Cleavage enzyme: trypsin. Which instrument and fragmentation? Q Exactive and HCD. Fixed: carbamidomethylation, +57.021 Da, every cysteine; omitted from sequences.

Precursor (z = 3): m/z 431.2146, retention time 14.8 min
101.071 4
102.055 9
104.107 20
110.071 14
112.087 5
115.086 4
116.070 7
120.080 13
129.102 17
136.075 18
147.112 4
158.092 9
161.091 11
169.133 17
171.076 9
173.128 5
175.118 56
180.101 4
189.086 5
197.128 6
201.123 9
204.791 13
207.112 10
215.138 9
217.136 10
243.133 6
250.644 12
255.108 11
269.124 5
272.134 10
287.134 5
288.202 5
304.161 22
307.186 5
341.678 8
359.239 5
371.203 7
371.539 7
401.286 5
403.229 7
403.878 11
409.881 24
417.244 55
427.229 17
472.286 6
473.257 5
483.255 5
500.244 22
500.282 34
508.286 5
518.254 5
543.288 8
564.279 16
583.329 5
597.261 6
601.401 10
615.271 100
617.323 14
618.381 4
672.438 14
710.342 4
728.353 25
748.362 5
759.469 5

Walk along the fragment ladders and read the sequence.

Precursor record: m/z 431.2146 | charge 3+ | neutral mass 1290.622 Da.

The y series is read from the C-terminus and starts from water plus a proton (19.018):
y1 175.118: +156.100 = R
y2 304.161: +129.043 = E
y3 417.244: +113.083 = L/I
y4 564.279: +147.035 = M(+15.99)
MH+ minus the last y ion: 727.35 = a gap of unknown composition

b ions read from the N-terminal end; the starting point is a proton (1.007):
b2 272.134: +271.127 = possibly D + R (order not shown)
b3 371.203: +99.069 = V
b4 500.244: +129.041 = E
b5 615.271: +115.027 = D
b6 728.353: +113.082 = L/I

Together the steps give [271.127 Da]VEDLM[+15.9949]LER, with each open stretch written as its mass. Mass does not tell L from I, so L stands for either.

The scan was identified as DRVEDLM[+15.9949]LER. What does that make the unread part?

- DR: calculated 271.128, observed 271.127
The peptide's calculated mass is 1290.624 Da.

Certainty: 99%
Matched peaks:
  175.12 y(1)
  304.16 y(2)
  417.24 y(3)
  564.28 y(4)
  272.13 b(2)
  371.20 b(3)
  500.24 b(4)
  615.27 b(5)
  728.35 b(6)
  158.09 y(1)-NH3
  287.13 y(2)-NH3
  500.28 y(4)-CH4SO
  255.11 b(2)-NH3
  597.26 b(5)-H2O
  710.34 b(6)-H2O
  409.88 precursor-CH4SO³⁺
  215.14 internal LE-CO
  243.13 internal LE
  102.06 immonium E
  112.09 immonium R-NH3